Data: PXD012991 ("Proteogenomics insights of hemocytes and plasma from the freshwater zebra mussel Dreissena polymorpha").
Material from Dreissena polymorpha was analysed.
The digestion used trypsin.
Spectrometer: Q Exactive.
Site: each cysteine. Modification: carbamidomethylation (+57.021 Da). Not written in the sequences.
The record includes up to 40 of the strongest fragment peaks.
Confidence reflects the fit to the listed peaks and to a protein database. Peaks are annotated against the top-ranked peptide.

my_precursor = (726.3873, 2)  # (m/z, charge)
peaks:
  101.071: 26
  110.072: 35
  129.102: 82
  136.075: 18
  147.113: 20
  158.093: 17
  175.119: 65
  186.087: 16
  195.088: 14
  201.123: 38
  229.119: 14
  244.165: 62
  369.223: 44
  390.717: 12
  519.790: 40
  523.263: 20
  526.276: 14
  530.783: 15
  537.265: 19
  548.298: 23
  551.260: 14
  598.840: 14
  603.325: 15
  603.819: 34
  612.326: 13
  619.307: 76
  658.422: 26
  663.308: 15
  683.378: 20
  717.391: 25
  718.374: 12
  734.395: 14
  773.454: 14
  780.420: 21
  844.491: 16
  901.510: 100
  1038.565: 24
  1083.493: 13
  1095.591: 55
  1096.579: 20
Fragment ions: 101.071 is imm. Q; 110.072 is imm. H; 158.093 is y1-NH3; 175.119 is y1; 186.087 is internal QG; 195.088 is internal GH; 201.123 is a2; 229.119 is b2; 519.790 is y9++; 523.263 is a5; 548.298 is y10++; 551.260 is b5; 603.325 is y11-H2O++; 603.819 is y11-NH3++; 612.326 is y11++; 658.422 is y5; 717.391 is parent-H2O++; 773.454 is y6; 844.491 is y7; 901.510 is y8; 1038.565 is y9; 1095.591 is y10
Candidate: DLQGHGADELIKR 99%
Mass error: +5.0 ppm
Backbone bonds with an ion: 8 of 12
Protein match: Arp2/3 complex 34 kDa subunit (DPMN_062582, A0A9D4C9Z3)
Position in protein: 66-78
Taxon: Dreissena polymorpha
Precursor neutral mass: 1450.760 Da
Residues whose order the peaks leave open: D1-L2, E9-K12